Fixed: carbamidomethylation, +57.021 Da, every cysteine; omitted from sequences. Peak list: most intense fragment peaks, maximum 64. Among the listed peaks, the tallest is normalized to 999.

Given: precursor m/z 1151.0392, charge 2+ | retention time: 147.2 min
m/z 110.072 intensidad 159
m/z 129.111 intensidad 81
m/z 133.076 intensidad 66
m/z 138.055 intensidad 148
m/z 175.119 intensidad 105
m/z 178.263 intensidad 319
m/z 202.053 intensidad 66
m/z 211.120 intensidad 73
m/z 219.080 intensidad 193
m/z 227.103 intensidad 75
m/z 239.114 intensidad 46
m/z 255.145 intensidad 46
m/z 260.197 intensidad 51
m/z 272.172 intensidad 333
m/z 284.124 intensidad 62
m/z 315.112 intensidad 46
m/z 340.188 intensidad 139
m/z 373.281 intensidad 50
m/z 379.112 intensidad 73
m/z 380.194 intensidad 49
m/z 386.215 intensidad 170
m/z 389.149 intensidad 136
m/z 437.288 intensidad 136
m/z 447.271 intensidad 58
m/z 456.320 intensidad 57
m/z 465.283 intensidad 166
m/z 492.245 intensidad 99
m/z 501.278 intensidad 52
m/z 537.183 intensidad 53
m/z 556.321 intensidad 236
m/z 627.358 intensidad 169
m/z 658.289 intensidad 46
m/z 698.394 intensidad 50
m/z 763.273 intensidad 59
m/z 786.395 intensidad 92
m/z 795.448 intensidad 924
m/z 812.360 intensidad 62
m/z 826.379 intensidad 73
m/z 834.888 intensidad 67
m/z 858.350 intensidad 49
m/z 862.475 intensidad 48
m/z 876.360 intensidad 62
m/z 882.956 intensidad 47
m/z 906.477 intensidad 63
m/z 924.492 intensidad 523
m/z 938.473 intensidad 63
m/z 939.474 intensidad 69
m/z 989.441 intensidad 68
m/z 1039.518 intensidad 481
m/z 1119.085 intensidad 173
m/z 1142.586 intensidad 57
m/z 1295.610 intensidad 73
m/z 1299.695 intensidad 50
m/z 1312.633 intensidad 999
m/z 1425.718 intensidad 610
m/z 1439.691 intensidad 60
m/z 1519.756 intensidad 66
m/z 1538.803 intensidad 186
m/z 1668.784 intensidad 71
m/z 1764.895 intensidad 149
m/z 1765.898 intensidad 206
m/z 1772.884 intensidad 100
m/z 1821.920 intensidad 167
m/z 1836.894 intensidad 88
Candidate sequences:
#1 AM(ox)CTGPELLCLDEPAAGLNPR	very high, 99%
Modified residues: oxidation on M2
Molecular formula: C95H157N27O33S3
Cleavages seen: 16 of 20
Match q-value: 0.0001
From protein: Amino acid ABC transporter, ATP-binding protein (braF, Q2K4Z9)
Location: 184-204
What each peak is:
175.12  y1
219.08  b2
227.10  internal PE
255.15  y2-NH3
272.17  y2
284.12  internal GPE
315.11  b3-CH4SO
340.19  internal PEL
379.11  b3
386.22  y3
389.15  internal CLD
537.18  b5
556.32  y5
627.36  y6
698.39  y7
763.27  b7
795.45  y8
812.36  b8-CH4SO
858.35  b8-H2O
876.36  b8
882.96  y16++
906.48  y9-H2O
924.49  y9
989.44  b9
1039.52  y10
1295.61  y12-NH3
1312.63  y12
1425.72  y13
1538.80  y14
1764.90  y16
1765.90  y16 13C
1821.92  y17

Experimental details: Organism: Rhizobium etli CFN 42. Sample conditions: strain: CFN42; material: free-living cells; setting: free-living culture; time: 6 h growth; medium: minimal medium with ammonium chloride and succinate. Digest: trypsin. Spectra were acquired by HCD fragmentation; the instrument was LTQ.